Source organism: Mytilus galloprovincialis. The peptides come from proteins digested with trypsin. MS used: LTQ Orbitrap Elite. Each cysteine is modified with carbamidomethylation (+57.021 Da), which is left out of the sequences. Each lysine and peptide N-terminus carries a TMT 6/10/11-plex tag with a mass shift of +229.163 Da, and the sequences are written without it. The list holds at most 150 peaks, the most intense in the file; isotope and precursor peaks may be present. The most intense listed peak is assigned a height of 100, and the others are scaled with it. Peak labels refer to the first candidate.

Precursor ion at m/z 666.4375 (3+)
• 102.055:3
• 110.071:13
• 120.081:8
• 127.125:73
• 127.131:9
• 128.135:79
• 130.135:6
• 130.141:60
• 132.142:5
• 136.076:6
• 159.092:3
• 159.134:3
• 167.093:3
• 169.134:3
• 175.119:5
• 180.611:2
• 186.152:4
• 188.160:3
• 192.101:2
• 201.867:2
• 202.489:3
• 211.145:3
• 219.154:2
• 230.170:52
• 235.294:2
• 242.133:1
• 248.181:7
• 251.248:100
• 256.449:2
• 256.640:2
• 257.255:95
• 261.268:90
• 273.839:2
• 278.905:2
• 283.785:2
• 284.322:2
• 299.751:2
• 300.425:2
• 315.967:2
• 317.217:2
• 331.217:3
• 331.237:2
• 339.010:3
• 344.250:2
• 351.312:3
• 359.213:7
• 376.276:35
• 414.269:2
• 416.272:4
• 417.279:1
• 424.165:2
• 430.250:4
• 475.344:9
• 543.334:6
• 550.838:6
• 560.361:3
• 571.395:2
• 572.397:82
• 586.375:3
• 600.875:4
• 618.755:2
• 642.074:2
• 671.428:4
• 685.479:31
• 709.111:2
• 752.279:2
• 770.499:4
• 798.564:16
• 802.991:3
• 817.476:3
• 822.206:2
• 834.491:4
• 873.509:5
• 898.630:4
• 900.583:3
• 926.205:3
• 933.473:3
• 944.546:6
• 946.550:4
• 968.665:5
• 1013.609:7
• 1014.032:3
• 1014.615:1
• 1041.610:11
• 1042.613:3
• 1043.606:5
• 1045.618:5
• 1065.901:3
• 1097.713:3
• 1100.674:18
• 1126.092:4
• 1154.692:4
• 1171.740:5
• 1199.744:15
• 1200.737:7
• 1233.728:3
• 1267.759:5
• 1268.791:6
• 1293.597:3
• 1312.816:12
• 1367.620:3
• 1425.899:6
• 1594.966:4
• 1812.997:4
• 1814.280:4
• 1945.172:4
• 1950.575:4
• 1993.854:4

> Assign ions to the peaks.
376.276 (y1 +K) | 475.344 (y2 +V) | 572.397 (y3 +P) | 685.479 (y4 +L) | 798.564 (y5 +I) | 968.665 (y7 +AV) | 1097.713 (y8 +E) | 359.213 (b1 +E) | 430.250 (b2 +A) | 543.334 (b3 +L) | 900.583 (b4 +K) | 1100.674 (b6 +EA) | 550.838 (b6^2+) | 1199.744 (b7 +V) | 1312.816 (b8 +I) | 1425.899 (b9 +L) | 331.217 (a1) | 1171.740 (a7) | 671.428 (ALKE internal) | 102.055 (immonium E) | 230.170 (intact tag) | 127.125 (reporter) | 127.131 (reporter) | 128.135 (reporter) | 130.135 (reporter) | 130.141 (reporter) | 1200.737 (b7 M+1)

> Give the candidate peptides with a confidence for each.
EALKEAVILPVK
P(correct): 0.99
Other candidates: none close

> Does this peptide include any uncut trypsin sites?
1 skipped, after K4.

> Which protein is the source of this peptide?
vesicle-fusing ATPase (MGAL_10B041428, A0A8B6GF72), residues 160 to 171.

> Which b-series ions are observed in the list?
b1, b2, b3, b4, b6, b7, b8 and b9.

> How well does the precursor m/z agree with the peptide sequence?
Referenced to the computed m/z of 666.4374, the error is +0.1 ppm.